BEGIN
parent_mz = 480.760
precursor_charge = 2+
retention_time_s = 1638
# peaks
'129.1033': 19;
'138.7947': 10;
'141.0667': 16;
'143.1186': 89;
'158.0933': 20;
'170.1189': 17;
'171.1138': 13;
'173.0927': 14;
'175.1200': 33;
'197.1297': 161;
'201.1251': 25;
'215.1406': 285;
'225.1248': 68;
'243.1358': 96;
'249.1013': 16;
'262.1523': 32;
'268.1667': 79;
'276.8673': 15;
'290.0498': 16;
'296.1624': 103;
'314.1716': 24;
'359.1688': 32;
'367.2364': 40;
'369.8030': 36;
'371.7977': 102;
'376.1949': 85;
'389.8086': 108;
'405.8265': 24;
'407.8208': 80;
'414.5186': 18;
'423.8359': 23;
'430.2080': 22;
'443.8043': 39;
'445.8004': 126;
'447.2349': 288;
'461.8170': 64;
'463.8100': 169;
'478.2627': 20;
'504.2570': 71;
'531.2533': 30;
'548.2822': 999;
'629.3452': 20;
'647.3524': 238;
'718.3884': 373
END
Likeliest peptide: ELAVTANSR
Conf.: high, 99%
Monoisotopic mass: 959.5036 Da
Backbone bonds with an ion: 7 of 8
Organism: Homo sapiens
Neutral mass: 959.505 Da
Explained peaks:
175.1200  y1
262.1523  y2
376.1949  y3
447.2349  y4
548.2822  y5
647.3524  y6
718.3884  y7
243.1358  b2
314.1716  b3
158.0933  y1-NH3
359.1688  y3-NH3
430.2080  y4-NH3
531.2533  y5-NH3
629.3452  y6-H2O
225.1248  b2-H2O
296.1624  b3-H2O
215.1406  a2
143.1186  int AV-CO
171.1138  int AV
173.0927  int TA
201.1251  int VT

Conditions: Biological source: Homo sapiens. Ion dissociation was performed by HCD.